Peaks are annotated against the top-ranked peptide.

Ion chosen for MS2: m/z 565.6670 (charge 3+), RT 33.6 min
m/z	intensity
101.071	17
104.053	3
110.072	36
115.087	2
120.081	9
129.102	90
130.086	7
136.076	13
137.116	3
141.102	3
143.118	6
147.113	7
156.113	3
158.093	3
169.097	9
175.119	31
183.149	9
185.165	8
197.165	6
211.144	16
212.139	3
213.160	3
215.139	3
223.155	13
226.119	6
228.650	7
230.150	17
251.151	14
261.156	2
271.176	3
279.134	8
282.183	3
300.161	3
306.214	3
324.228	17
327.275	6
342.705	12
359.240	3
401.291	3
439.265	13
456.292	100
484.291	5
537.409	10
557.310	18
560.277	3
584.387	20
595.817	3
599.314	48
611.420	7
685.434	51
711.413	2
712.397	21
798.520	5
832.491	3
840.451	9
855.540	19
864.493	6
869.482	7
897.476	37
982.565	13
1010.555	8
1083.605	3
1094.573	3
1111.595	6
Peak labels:
m/z 175.119: y1 +R
m/z 359.240: y3 +AI
m/z 456.292: y4 +P
m/z 228.650: y4^2
m/z 584.387: y5 +K
m/z 685.434: y6 +T
m/z 798.520: y7 +I
m/z 855.540: y8 +G
m/z 213.160: b2 +VL
m/z 484.291: b4 +RD
m/z 599.314: b5 +N[Deamidated]
m/z 300.161: b5^2
m/z 712.397: b6 +I
m/z 840.451: b7 +Q
m/z 897.476: b8 +G
m/z 1010.555: b9 +I
m/z 158.093: y1-NH3
m/z 271.176: y2-NH3
m/z 439.265: y4-NH3
m/z 1094.573: b10-NH3
m/z 185.165: a2
m/z 869.482: a8
m/z 982.565: a9
m/z 141.102: int(PA-CO)
m/z 169.097: int(PA)
m/z 212.139: int(TK-H2O)
m/z 215.139: int(IT)
m/z 230.150: int(TK)
m/z 282.183: int(PAI)
m/z 101.071: Imm-Q
ID: VLRDN[Deamidated]IQGITKPAIR (near certain)
Monoisotopic mass: 1693.9839 Da | Precursor error: -2.8 ppm | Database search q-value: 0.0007 | Source protein: Histone H4 (H4C1, P62805) | Species: Homo sapiens | Measured neutral mass: 1693.979 Da | Order taken from the database: V1-L2, R3-D4, A13-I14

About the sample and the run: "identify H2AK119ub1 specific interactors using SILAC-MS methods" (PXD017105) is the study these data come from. The sample was obtained from Homo sapiens. Cleaved with trypsin. Data were collected with HCD fragmentation on Q Exactive.